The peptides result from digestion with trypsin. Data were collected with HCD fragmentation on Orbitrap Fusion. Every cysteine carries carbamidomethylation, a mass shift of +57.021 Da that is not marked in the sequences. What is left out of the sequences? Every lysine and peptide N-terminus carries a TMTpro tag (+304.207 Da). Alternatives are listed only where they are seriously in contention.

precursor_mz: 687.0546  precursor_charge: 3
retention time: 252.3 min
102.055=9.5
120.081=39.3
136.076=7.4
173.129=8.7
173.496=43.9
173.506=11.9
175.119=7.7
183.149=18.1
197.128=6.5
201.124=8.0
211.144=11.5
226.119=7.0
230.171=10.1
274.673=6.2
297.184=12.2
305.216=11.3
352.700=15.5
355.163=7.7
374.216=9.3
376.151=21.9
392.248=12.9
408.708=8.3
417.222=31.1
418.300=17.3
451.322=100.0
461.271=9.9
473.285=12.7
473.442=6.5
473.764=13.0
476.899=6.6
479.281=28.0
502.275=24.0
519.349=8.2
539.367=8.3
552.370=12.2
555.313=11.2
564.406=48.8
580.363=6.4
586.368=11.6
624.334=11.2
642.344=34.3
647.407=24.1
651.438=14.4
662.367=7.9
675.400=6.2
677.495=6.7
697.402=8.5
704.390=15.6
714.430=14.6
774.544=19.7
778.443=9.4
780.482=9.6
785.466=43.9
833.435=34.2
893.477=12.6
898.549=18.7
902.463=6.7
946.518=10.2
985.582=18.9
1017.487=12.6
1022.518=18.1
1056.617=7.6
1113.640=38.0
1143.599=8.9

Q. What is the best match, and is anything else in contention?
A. {"SSPQELGASLAQLVAQR": "99%"}

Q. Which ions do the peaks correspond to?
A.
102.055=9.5 E immonium
120.081=39.3 none
136.076=7.4 none
173.129=8.7 none
173.496=43.9 none
173.506=11.9 none
175.119=7.7 y1
183.149=18.1 none
197.128=6.5 none
201.124=8.0 none
211.144=11.5 none
226.119=7.0 none
230.171=10.1 none
274.673=6.2 none
297.184=12.2 none
305.216=11.3 tag ion
352.700=15.5 none
355.163=7.7 int. PQE
374.216=9.3 y3
376.151=21.9 none
392.248=12.9 b1
408.708=8.3 none
417.222=31.1 none
418.300=17.3 none
451.322=100.0 none
461.271=9.9 b2-H2O
473.285=12.7 y4
473.442=6.5 none
473.764=13.0 none
476.899=6.6 none
479.281=28.0 b2
502.275=24.0 none
519.349=8.2 none
539.367=8.3 none
552.370=12.2 none
555.313=11.2 none
564.406=48.8 none
580.363=6.4 none
586.368=11.6 y5
624.334=11.2 none
642.344=34.3 none
647.407=24.1 none
651.438=14.4 none
662.367=7.9 none
675.400=6.2 none
677.495=6.7 none
697.402=8.5 y6-NH3
704.390=15.6 b4
714.430=14.6 y6
774.544=19.7 none
778.443=9.4 none
780.482=9.6 none
785.466=43.9 y7
833.435=34.2 b5
893.477=12.6 none
898.549=18.7 y8
902.463=6.7 none
946.518=10.2 b6
985.582=18.9 y9
1017.487=12.6 none
1022.518=18.1 none
1056.617=7.6 y10
1113.640=38.0 y11
1143.599=8.9 b9-H2O

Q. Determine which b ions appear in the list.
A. b1, b2, b4, b5 and b6.

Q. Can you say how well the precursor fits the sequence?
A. The expected m/z is 687.0537, making the error +1.2 ppm.